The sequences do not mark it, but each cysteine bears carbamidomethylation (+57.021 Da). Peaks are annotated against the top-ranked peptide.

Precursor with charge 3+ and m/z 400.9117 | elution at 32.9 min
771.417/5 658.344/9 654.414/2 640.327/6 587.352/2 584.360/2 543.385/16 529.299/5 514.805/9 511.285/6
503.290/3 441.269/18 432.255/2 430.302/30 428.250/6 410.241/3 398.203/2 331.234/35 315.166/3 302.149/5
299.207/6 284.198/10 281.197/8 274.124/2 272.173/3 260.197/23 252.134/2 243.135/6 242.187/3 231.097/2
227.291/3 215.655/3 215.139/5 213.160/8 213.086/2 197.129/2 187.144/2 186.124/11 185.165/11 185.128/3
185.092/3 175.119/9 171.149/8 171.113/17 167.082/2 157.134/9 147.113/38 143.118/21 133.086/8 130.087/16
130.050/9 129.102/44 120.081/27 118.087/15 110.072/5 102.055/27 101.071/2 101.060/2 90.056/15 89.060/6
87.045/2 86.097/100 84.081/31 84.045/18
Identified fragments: y1+ 147.113, y2+ 260.197, y3+ 331.234, y4+ 430.302, y4++ 215.655, y5+ 543.385, b2+ 186.124, b3+ 299.207, b4+ 428.250, b5+ 529.299, b6+ 658.344, b7+ 771.417, y1-H2O+ 129.102, y1-NH3+ 130.087, y2-H2O+ 242.187, y6-H2O+ 654.414, b3-H2O+ 281.197, b4-H2O+ 410.241, b5-H2O+ 511.285, b6-H2O+ 640.327, int(VA-CO) 143.118, int(AL-CO) 157.134, int(VA) 171.113, int(AL) 185.128, int(LV-CO) 185.165, int(ET-H2O) 213.086, int(LV) 213.160, int(LE-CO) 215.139, int(ET) 231.097, int(LE) 243.135, int(LVA) 284.198, imm(E-H2O) 84.045, imm(K-NH3) 84.081, imm(L/I) 86.097, imm(E) 102.055
Leading candidate: GKLETELVALK
Confidence: 99%
Modifications: none; Theoretical neutral mass: 1199.7125 Da; Precursor mass error: +0.6 ppm; Intensity explained: 76%; Bonds covered: 9 of 10; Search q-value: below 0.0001; Organism: Myxococcus xanthus; Observed mass: 1199.713 Da; Residues the ladder does not order: G1-K2

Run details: Species of origin: Myxococcus xanthus DK 1622. Sample details: strain: DK1622 derivative. Digestion was done with trypsin. Instrument | Q Exactive.